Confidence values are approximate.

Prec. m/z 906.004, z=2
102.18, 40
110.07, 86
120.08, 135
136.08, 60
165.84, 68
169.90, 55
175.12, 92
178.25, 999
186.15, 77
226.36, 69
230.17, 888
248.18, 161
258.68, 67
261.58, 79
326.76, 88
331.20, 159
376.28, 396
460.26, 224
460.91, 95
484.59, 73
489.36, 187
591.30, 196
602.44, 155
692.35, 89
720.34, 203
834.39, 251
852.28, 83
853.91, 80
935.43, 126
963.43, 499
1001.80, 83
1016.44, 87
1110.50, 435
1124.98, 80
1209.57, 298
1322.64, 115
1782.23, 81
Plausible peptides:
* (tmt)-TEMENEFVLIK(tmt) | high, 99%
Formula: C76[13C]8H137N15[15N]2O24S
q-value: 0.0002
From protein: Keratin, type II cytoskeletal 8 (KRT8, P05787)
Position in protein: 187-197
Protein's organism: Homo sapiens
Order not fixed by the main ion series: T1-E2
Marked peaks:
120.08 imm(F)
230.17 cleaved tag
376.28 y1
460.26 b2
489.36 y2
591.30 b3
602.44 y3
692.35 a4
720.34 b4
834.39 b5
935.43 a6
963.43 b6
1110.50 b7
1209.57 b8
1322.64 b9

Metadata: The sample under study is from Homo sapiens. Sample details: material: secretome (cell culture supernatant). The proteins underwent trypsin digestion. Instrument for these spectra: Q Exactive.